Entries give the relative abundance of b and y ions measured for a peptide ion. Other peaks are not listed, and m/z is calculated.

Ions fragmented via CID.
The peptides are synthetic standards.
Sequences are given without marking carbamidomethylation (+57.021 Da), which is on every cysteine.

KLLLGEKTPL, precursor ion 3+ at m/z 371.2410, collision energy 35
-----
132.102 Th / 4 (y1)
178.139 Th / 1 (b3++)
229.155 Th / 10 (y2)
234.681 Th / 4 (b4++)
242.186 Th / 2 (b2)
263.192 Th / 7 (b5++)
294.174 Th / 4 (y5++)
322.684 Th / 32 (y6++)
327.713 Th / 17 (b6++)
330.202 Th / 2 (y3)
355.270 Th / 19 (b3)
379.226 Th / 2 (y7++)
391.760 Th / 1 (b7++)
435.768 Th / 2 (y8++)
442.284 Th / 22 (b8++)
458.297 Th / 13 (y4)
468.354 Th / 33 (b4)
490.811 Th / 100 (b9++)
525.376 Th / 6 (b5)
587.340 Th / 8 (y5)
644.361 Th / 12 (y6)
654.419 Th / 2 (b6)
757.445 Th / 1 (y7)
782.513 Th / 1 (b7)
883.561 Th / 1 (b8)
-----

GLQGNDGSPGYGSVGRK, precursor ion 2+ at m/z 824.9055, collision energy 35
-----
299.171 Th / 3 (b3)
303.214 Th / 2 (y2)
356.193 Th / 2 (b4)
360.235 Th / 6 (y3)
412.225 Th / 1 (y8++)
459.304 Th / 4 (y4)
460.751 Th / 4 (y9++)
470.236 Th / 2 (b5)
504.267 Th / 1 (y10++)
532.778 Th / 7 (y11++)
546.336 Th / 6 (y5)
585.263 Th / 17 (b6)
590.291 Th / 1 (y12++)
603.357 Th / 20 (y6)
642.284 Th / 1 (b7)
647.313 Th / 2 (y13++)
675.823 Th / 20 (y14++)
729.316 Th / 6 (b8)
739.853 Th / 14 (y15++)
751.853 Th / 5 (b16++)
766.421 Th / 6 (y7)
796.395 Th / 3 (y16++)
826.369 Th / 1 (b9)
883.390 Th / 1 (b10)
920.495 Th / 100 (y9)
1007.527 Th / 10 (y10)
1046.454 Th / 8 (b11)
1064.548 Th / 91 (y11)
1103.475 Th / 1 (b12)
1179.575 Th / 11 (y12)
1190.507 Th / 1 (b13)
1289.576 Th / 2 (b14)
1293.618 Th / 4 (y13)
1346.597 Th / 1 (b15)
1350.640 Th / 14 (y14)
1478.698 Th / 1 (y15)
1502.698 Th / 2 (b16)
-----

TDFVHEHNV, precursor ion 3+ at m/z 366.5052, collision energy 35
-----
118.086 Th / 4 (y1)
185.098 Th / 1 (y3++)
217.082 Th / 16 (b2)
232.129 Th / 3 (y2)
300.642 Th / 2 (b5++)
318.148 Th / 8 (y5++)
367.683 Th / 1 (y6++)
433.693 Th / 6 (b7++)
441.217 Th / 78 (y7++)
463.219 Th / 1 (b4)
490.715 Th / 26 (b8++)
498.730 Th / 100 (y8++)
600.278 Th / 1 (b5)
635.290 Th / 2 (y5)
729.320 Th / 1 (b6)
734.358 Th / 1 (y6)
866.379 Th / 1 (b7)
881.426 Th / 1 (y7)
-----

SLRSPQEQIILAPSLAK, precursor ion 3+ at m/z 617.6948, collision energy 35
-----
201.123 Th / 1 (b2)
218.150 Th / 1 (y2)
258.163 Th / 1 (y5++)
271.158 Th / 1 (b5++)
293.682 Th / 1 (y6++)
331.234 Th / 1 (y3)
335.188 Th / 1 (b6++)
350.224 Th / 1 (y7++)
357.224 Th / 3 (b3)
399.709 Th / 4 (b7++)
406.766 Th / 12 (y8++)
418.266 Th / 1 (y4)
444.257 Th / 1 (b4)
463.738 Th / 43 (b8++)
515.319 Th / 42 (y5)
527.337 Th / 3 (y10++)
541.309 Th / 1 (b5)
576.822 Th / 82 (b10++)
586.356 Th / 71 (y6)
591.858 Th / 3 (y11++)
633.364 Th / 36 (b11++)
655.888 Th / 2 (y12++)
668.883 Th / 28 (b12++)
669.368 Th / 35 (b6)
699.440 Th / 100 (y7)
704.414 Th / 1 (y13++)
717.409 Th / 1 (b13++)
747.930 Th / 2 (y14++)
760.925 Th / 1 (b14++)
798.410 Th / 5 (b7)
812.524 Th / 84 (y8)
817.467 Th / 3 (b15++)
825.981 Th / 3 (y15++)
852.986 Th / 3 (b16++)
882.523 Th / 1 (y16++)
925.608 Th / 11 (y9)
926.469 Th / 18 (b8)
1039.553 Th / 16 (b9)
1053.667 Th / 2 (y10)
1152.637 Th / 2 (b10)
1182.709 Th / 1 (y11)
1265.721 Th / 1 (b11)
1310.768 Th / 1 (y12)
1336.758 Th / 1 (b12)
-----

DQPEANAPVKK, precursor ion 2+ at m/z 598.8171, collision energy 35
-----
244.093 Th / 9 (b2)
275.208 Th / 1 (y2)
341.146 Th / 1 (b3)
364.227 Th / 1 (y7++)
374.276 Th / 1 (y3)
428.748 Th / 1 (y8++)
470.188 Th / 1 (b4)
471.329 Th / 6 (y4)
477.274 Th / 100 (y9++)
525.764 Th / 1 (b10++)
541.225 Th / 22 (b5)
541.304 Th / 22 (y10++)
542.366 Th / 3 (y5)
655.268 Th / 1 (b6)
656.409 Th / 4 (y6)
726.305 Th / 2 (b7)
727.446 Th / 8 (y7)
823.358 Th / 1 (b8)
856.489 Th / 2 (y8)
922.427 Th / 1 (b9)
953.541 Th / 44 (y9)
1050.521 Th / 1 (b10)
-----

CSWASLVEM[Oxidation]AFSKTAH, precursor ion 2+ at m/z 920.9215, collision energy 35
-----
328.162 Th / 17 (y3)
434.149 Th / 25 (b3)
456.257 Th / 18 (y4)
505.186 Th / 12 (b4)
519.240 Th / 6 (y9++)
543.289 Th / 55 (y5)
592.218 Th / 8 (b5)
625.316 Th / 11 (y11++)
690.357 Th / 68 (y6)
704.350 Th / 21 (y13++)
705.302 Th / 22 (b6)
757.344 Th / 25 (b13++)
761.394 Th / 54 (y7)
797.390 Th / 52 (y14++)
804.371 Th / 62 (b7)
840.906 Th / 21 (y15++)
843.387 Th / 28 (b15++)
908.429 Th / 33 (y8)
933.413 Th / 9 (b8)
1037.472 Th / 86 (y9)
1080.449 Th / 11 (b9)
1136.541 Th / 67 (y10)
1151.486 Th / 100 (b10)
1249.625 Th / 30 (y11)
1298.554 Th / 39 (b11)
1336.657 Th / 51 (y12)
1385.586 Th / 9 (b12)
1407.694 Th / 18 (y13)
1513.681 Th / 8 (b13)
1614.729 Th / 16 (b14)
1685.766 Th / 67 (b15)
-----

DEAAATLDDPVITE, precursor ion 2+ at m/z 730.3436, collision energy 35
-----
245.077 Th / 6 (b2)
249.108 Th / 30 (y2)
316.114 Th / 7 (b3)
362.192 Th / 9 (y3)
387.151 Th / 8 (b4)
458.188 Th / 17 (b5)
461.261 Th / 1 (y4)
558.313 Th / 16 (y5)
559.236 Th / 40 (b6)
672.320 Th / 26 (b7)
673.340 Th / 37 (y6)
787.347 Th / 30 (b8)
788.367 Th / 41 (y7)
901.451 Th / 65 (y8)
902.374 Th / 36 (b9)
999.427 Th / 1 (b10)
1002.499 Th / 43 (y9)
1073.536 Th / 13 (y10)
1098.495 Th / 26 (b11)
1144.573 Th / 8 (y11)
1211.579 Th / 100 (b12)
1215.610 Th / 9 (y12)
1312.627 Th / 19 (b13)
1344.653 Th / 1 (y13)
-----

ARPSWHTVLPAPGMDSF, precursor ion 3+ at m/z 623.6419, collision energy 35
-----
228.146 Th / 1 (b2)
253.118 Th / 2 (y2)
325.198 Th / 1 (b3)
368.145 Th / 2 (y3)
368.188 Th / 2 (b6++)
412.230 Th / 1 (b4)
418.712 Th / 1 (b7++)
468.246 Th / 4 (b8++)
499.186 Th / 2 (y4)
524.788 Th / 19 (b9++)
556.207 Th / 1 (y5)
573.314 Th / 2 (b10++)
598.310 Th / 2 (b5)
608.833 Th / 100 (b11++)
636.308 Th / 3 (y12++)
653.260 Th / 30 (y6)
657.359 Th / 1 (b12++)
685.870 Th / 7 (b13++)
724.297 Th / 1 (y7)
729.348 Th / 1 (y13++)
735.369 Th / 1 (b6)
751.390 Th / 12 (b14++)
808.904 Th / 23 (b15++)
821.350 Th / 6 (y8)
821.390 Th / 6 (y15++)
836.416 Th / 1 (b7)
852.420 Th / 36 (b16++)
899.441 Th / 1 (y16++)
934.434 Th / 1 (y9)
935.485 Th / 2 (b8)
1033.502 Th / 1 (y10)
1048.569 Th / 1 (b9)
1134.550 Th / 1 (y11)
1145.621 Th / 1 (b10)
1216.659 Th / 1 (b11)
-----

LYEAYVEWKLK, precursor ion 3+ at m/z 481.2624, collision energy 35
-----
147.113 Th / 1 (y1)
260.197 Th / 1 (y2)
277.155 Th / 11 (b2)
287.689 Th / 1 (y4++)
352.211 Th / 1 (y5++)
388.292 Th / 1 (y3)
401.745 Th / 2 (y6++)
406.197 Th / 2 (b3)
518.795 Th / 7 (y8++)
574.371 Th / 20 (y4)
583.316 Th / 100 (y9++)
640.298 Th / 2 (b5)
648.337 Th / 1 (b10++)
664.848 Th / 37 (y10++)
703.414 Th / 3 (y5)
739.366 Th / 1 (b6)
802.482 Th / 1 (y6)
868.409 Th / 1 (b7)
965.545 Th / 1 (y7)
1036.583 Th / 1 (y8)
1054.488 Th / 1 (b8)
1165.625 Th / 1 (y9)
1182.583 Th / 1 (b9)
-----

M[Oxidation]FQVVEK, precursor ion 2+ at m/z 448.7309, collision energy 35
-----
147.113 Th / 15 (y1)
276.155 Th / 37 (y2)
295.111 Th / 29 (b2)
301.679 Th / 1 (y5++)
375.213 Th / 90 (y6++)
375.224 Th / 90 (y3)
423.170 Th / 24 (b3)
474.292 Th / 46 (y4)
522.238 Th / 35 (b4)
602.351 Th / 100 (y5)
621.307 Th / 21 (b5)
749.419 Th / 25 (y6)
750.349 Th / 28 (b6)
-----